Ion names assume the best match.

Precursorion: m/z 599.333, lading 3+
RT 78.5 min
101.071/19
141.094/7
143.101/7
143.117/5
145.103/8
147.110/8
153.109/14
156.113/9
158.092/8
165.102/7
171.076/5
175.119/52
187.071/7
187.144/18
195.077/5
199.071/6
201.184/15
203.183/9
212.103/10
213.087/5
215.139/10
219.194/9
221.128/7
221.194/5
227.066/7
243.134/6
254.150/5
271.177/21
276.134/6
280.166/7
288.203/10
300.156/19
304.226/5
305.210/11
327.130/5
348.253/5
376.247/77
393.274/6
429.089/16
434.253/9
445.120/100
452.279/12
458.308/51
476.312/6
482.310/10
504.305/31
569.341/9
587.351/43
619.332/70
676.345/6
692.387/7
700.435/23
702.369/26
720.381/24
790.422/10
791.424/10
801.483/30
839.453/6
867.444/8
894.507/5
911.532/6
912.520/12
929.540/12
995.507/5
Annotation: [(376.247, "b1"), (619.332, "b3"), (175.119, "y1"), (458.308, "y4"), (587.351, "y5"), (504.305, "b2"), (801.483, "y7"), (702.369, "b4-H2O"), (720.381, "b4"), (700.435, "y6"), (271.177, "y2-NH3"), (101.071, "immonium Q"), (300.156, "int(IEG)"), (187.144, "int(TI-CO)"), (912.520, "y8-NH3"), (929.540, "y8"), (305.210, "cleaved tag"), (288.203, "y2"), (215.139, "int(TI)"), (569.341, "y5-H2O"), (158.092, "y1-NH3"), (867.444, "b5"), (692.387, "a4"), (187.071, "int(EG)"), (839.453, "a5"), (911.532, "y8-H2O"), (276.134, "int(FQ)"), (476.312, "a2"), (243.134, "int(IE)"), (348.253, "a1"), (995.507, "b6")]
Peptide: (itraq8)-AQDTFQTIEGIIR
How sure: 0.99
Mods: an iTRAQ 8-plex tag on the N-terminus; Formula: C72[13C]7H130N21[15N]O25; Bonds covered: 11 of 12; Measured neutral mass: 1794.977 Da; Stretches of unproven order: G10-I11

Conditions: The origin of the sample is Rattus rattus. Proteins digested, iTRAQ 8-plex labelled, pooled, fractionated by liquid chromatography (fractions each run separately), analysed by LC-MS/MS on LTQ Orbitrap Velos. Sample conditions: material: INS-1E insulinoma cells; strain: INS-1E. Digestion: trypsin. The measurements used LTQ Orbitrap Velos as the mass spectrometer and HCD for fragmentation.